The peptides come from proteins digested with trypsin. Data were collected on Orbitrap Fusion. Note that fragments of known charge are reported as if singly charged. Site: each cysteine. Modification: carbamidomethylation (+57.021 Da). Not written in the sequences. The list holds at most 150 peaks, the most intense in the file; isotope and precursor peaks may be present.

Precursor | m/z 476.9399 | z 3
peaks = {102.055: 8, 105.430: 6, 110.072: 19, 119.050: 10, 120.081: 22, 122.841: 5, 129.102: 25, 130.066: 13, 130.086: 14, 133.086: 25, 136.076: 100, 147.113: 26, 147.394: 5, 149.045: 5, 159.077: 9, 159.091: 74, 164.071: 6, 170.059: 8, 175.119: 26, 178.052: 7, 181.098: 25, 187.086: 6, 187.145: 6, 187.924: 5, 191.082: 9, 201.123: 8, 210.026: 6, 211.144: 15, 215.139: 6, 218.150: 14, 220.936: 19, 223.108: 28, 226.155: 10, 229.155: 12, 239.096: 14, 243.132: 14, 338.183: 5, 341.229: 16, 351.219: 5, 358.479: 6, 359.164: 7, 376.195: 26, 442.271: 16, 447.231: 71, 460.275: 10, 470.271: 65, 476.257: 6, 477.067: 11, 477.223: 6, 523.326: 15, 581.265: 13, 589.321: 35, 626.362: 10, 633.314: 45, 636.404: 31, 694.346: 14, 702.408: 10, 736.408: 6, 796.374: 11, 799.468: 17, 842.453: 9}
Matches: {"RLAEVGTLEEIAK": "confident, 99%"}
PTMs: none; Formula: C62H109N17O21; Theoretical neutral mass: 1427.7984 Da; Share of listed intensity explained: 25%; Backbone bonds with an ion: 8 of 12; Order not shown by the fragments: R1-A3, V5-G6, E10-I11
Peak annotations:
102.055	imm. E
129.102	y1-18
130.086	y1-17
147.113	y1
201.123	y2-17
218.150	y2
341.229	b3
442.271	y4-18
460.275	y4
470.271	b4
589.321	y5
626.362	b6
702.408	y6
842.453	y8-18